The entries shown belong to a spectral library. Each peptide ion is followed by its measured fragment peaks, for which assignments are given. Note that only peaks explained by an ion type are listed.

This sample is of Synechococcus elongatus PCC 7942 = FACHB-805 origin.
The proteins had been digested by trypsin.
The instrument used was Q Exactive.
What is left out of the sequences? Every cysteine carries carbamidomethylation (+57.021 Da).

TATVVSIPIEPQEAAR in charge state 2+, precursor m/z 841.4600
101.071 : 6.6 immonium Q
145.097 : 5.3 a2
169.097 : 7.1 internal-VS-H2O
173.092 : 9.6 b2
173.128 : 7.4 internal-TV-CO
175.119 : 13.4 y1
187.107 : 4.2 internal-VS
201.123 : 14.8 internal-TV
226.119 : 4.2 internal-PQ
256.129 : 30.4 b3-H2O
274.139 : 13.9 b3
300.191 : 4.2 internal-TVV
317.193 : 4.9 y3
340.186 : 4.2 internal-PIE
345.213 : 4.0 a4
355.197 : 23.9 b4-H2O
373.208 : 10.3 b4
387.224 : 7.8 internal-TVVS
454.265 : 4.7 b5-H2O
541.297 : 5.6 b6-H2O
671.346 : 25.9 y6
993.493 : 4.2 y9-NH3
1010.525 : 100.0 y9
1123.608 : 8.5 y10
1210.641 : 21.2 y11
1309.709 : 9.3 y12
Confidence in the match: 99%

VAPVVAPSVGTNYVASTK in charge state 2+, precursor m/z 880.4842
129.102 : 4.9 y1-H2O
136.076 : 12.2 immonium Y
143.118 : 4.7 a2
169.097 : 14.3 internal-AP
169.133 : 88.2 internal-PV-CO
171.113 : 12.5 b2
185.092 : 7.8 internal-PS
197.128 : 100.0 internal-PV
268.165 : 41.1 b3
296.197 : 62.6 internal-PVV
339.238 : 18.8 a4
367.234 : 55.9 b4
406.229 : 9.6 y4
466.302 : 14.3 b5
505.296 : 10.0 y5
537.339 : 8.1 b6
940.475 : 17.0 y9
1039.538 : 9.0 y10
1126.564 : 8.8 y11
1223.626 : 64.5 y12
1294.661 : 22.9 y13
1393.733 : 14.7 y14
Confidence in the match: 99%

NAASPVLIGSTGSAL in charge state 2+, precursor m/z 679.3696
132.102 : 45.9 y1
158.092 : 54.3 a2
169.061 : 8.9 b2-NH3
186.087 : 100.0 b2
203.139 : 49.2 y2
228.098 : 35.8 internal-GST-H2O
229.129 : 14.5 a3
239.114 : 9.1 b3-H2O
240.098 : 23.0 b3-NH3
246.108 : 14.8 internal-GST
257.124 : 54.6 b3
266.150 : 12.0 internal-SPV-H2O
284.160 : 35.0 internal-SPV
310.212 : 62.6 internal-PVL
317.145 : 9.4 internal-TGSA
326.145 : 17.4 b4-H2O
327.130 : 16.9 b4-NH3
329.181 : 12.1 y4-H2O
344.157 : 35.3 b4
397.244 : 33.4 internal-SPVL
423.296 : 14.5 internal-PVLI
448.240 : 10.8 y5
540.278 : 12.6 b6
592.292 : 9.0 y7
636.334 : 14.9 b7-NH3
653.360 : 15.2 b7
Confidence in the match: 99%

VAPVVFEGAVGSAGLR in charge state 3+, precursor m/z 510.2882
102.055 : 10.0 immonium E
120.081 : 28.3 immonium F
143.118 : 29.1 a2
158.092 : 8.8 y1-NH3
169.133 : 28.3 internal-PV-CO
171.113 : 16.4 b2
175.119 : 25.8 y1
197.128 : 38.4 internal-PV
219.149 : 4.3 internal-VF-CO
228.134 : 4.9 internal-GAV
247.144 : 4.7 internal-VF
249.123 : 4.3 internal-FE-CO
268.165 : 7.0 b3
271.176 : 4.6 y2-NH3
273.118 : 4.0 internal-GSAG
277.118 : 7.7 internal-FE
296.196 : 19.4 internal-PVV
328.198 : 4.0 y3-NH3
334.139 : 5.1 internal-FEG
339.239 : 3.5 a4
345.224 : 15.3 y3
367.234 : 9.1 b4
399.234 : 3.5 y4-NH3
405.176 : 3.5 internal-FEGA
416.261 : 16.3 y4
443.263 : 7.2 internal-PVVF
466.302 : 5.0 b5
503.293 : 19.8 y5
542.305 : 8.0 y6-H2O
560.315 : 100.0 y6
572.304 : 3.3 internal-PVVFE
629.327 : 7.8 internal-PVVFEG
659.383 : 16.2 y7
730.418 : 4.2 y8
787.440 : 10.3 y9
799.431 : 4.4 b8
916.478 : 4.3 y10
1063.555 : 5.8 y11
1162.612 : 4.0 y12
Confidence in the match: 99%

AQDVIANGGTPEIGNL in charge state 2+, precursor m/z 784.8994
101.071 : 6.9 immonium Q
171.112 : 7.8 internal-IG
172.072 : 37.6 internal-NG
183.076 : 22.1 b2-NH3
185.128 : 7.6 internal-IA
187.107 : 17.7 internal-DV-CO
199.108 : 24.1 internal-TP
200.103 : 56.3 b2
215.103 : 13.6 internal-DV
227.102 : 77.7 internal-PE
229.118 : 18.6 y2-NH3
244.092 : 18.9 internal-QD
246.144 : 19.2 y2
285.155 : 13.0 y3-H2O
286.139 : 28.9 y3-NH3
298.104 : 15.3 b3-NH3
303.166 : 12.8 y3
315.130 : 100.0 b3
328.150 : 7.0 internal-TPE
328.186 : 13.2 internal-DVI
330.140 : 6.2 internal-NGGT
340.186 : 31.3 internal-PEI
343.161 : 10.3 internal-QDV
386.203 : 29.2 a4
397.170 : 9.0 b4-NH3
397.209 : 9.1 internal-PEIG
399.224 : 9.9 y4-NH3
414.198 : 43.2 b4
416.249 : 8.7 y4
499.286 : 7.5 a5
511.251 : 7.7 internal-PEIGN
527.283 : 12.0 b5
598.319 : 6.4 b6
624.333 : 6.5 y6-H2O
625.319 : 9.1 y6-NH3
642.345 : 30.7 y6
909.439 : 6.5 b10-H2O
910.427 : 8.3 b10-NH3
Confidence in the match: 99%

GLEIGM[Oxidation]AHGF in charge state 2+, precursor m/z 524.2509
102.055 : 17.6 immonium E
110.072 : 24.5 immonium H
120.081 : 5.5 immonium F
143.118 : 100.0 a2
166.086 : 1.9 y1
171.113 : 48.0 b2
181.108 : 4.4 internal-AH-CO
195.088 : 5.8 internal-HG
205.064 : 1.6 internal-GM[Oxidation]
209.103 : 7.0 internal-AH
215.139 : 10.8 internal-LE-CO
225.123 : 2.0 internal-LE-H2O
243.134 : 3.2 internal-LE
266.125 : 1.8 internal-AHG
272.160 : 3.4 a3
282.144 : 1.9 b3-H2O
300.155 : 11.6 b3
360.166 : 23.7 y3
413.160 : 6.1 internal-GM[Oxidation]AH
431.203 : 6.3 y4
514.240 : 1.8 y5-CH4SO
571.262 : 10.7 y6-CH4SO
578.238 : 1.7 y5
635.260 : 15.7 y6
684.346 : 5.9 y7-CH4SO
748.344 : 5.7 y7
813.388 : 3.3 y8-CH4SO
877.383 : 2.3 y8
Confidence in the match: 99%